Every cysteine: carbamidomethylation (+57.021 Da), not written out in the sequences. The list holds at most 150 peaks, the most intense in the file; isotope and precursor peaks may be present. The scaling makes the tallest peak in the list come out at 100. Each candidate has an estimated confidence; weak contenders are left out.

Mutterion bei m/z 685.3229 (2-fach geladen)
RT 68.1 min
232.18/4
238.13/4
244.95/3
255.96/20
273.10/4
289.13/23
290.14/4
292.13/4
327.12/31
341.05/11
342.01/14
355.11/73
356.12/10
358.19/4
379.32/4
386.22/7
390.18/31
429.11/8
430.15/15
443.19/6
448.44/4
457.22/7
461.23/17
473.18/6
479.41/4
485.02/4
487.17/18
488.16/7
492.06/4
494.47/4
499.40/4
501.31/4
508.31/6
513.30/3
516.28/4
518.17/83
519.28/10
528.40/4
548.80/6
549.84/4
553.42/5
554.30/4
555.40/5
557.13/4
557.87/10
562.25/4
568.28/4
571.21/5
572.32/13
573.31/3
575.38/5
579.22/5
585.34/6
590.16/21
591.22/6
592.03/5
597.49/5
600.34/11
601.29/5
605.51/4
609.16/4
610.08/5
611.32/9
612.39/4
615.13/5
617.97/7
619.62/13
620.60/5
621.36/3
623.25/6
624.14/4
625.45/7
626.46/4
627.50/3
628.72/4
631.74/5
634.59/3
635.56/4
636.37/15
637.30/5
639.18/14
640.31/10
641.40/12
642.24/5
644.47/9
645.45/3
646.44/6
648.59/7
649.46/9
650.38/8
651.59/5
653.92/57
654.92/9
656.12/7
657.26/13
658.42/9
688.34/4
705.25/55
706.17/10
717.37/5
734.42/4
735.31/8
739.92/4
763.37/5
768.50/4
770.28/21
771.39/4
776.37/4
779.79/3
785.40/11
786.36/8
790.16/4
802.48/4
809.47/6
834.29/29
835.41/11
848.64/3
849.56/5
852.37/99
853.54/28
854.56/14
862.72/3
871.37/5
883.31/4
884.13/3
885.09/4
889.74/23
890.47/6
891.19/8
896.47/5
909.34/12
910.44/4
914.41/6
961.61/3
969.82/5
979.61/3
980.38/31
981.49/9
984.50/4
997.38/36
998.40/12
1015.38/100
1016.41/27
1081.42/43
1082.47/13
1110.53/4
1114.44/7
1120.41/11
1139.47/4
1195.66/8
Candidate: (fo)-INVYFDEATGGR
How sure: probable, 90%
Lower-ranked matches: none close
Molecular formula: C60H88N16O21
Precursor mass error: +0.2 ppm
Matched intensity: 50%
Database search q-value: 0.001
Precursor neutral mass: 1368.631 Da
Assignments:
| m/z | ion |
|---|---|
| 1015.38 | y9 |
| 852.37 | y8 |
| 518.17 | b4 |
| 355.11 | b3 |
| 705.25 | y7 |
| 1081.42 | b9 |
| 980.38 | b8 |
| 390.18 | y4 |
| 327.12 | a3 |
| 834.29 | y8-H2O |
| 853.54 | y8+i |
| 1016.41 | y9+i |
| 289.13 | y3 |
| 590.16 | y6 |
| 255.96 | b2 |
| 461.23 | y5 |
| 1082.47 | b9+i |
| 909.34 | b7 |
| 835.41 | y8-H2O+i |
| 1120.41 | b10-H2O |
| 356.12 | b3+i |
| 519.28 | b4+i |
| 706.17 | y7+i |
| 557.87 | y10²⁺ |
| 981.49 | b8+i |
| 1114.44 | y10 |
| 443.19 | y5-H2O |
| 591.22 | y6+i |
| 238.13 | b2-H2O |
| 910.44 | b7+i |

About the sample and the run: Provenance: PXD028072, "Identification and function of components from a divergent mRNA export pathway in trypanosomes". The material is from Trypanosoma cruzi Dm28c. Affinity-purified proteins were run into 4–12% NuPAGE gel, silver-stained, excised and digested in-gel with trypsin; peptides were analysed by nano LC-MS/MS on C18 with an Orbitrap (data-dependent CID). Conditions of this sample: strain: Dm28c; treatment: pull-down bait TcSub2. Peptides were generated by digestion with trypsin. Measured on LTQ Orbitrap XL ETD. Fragments were measured at unit resolution, so match them within 0.5 m/z.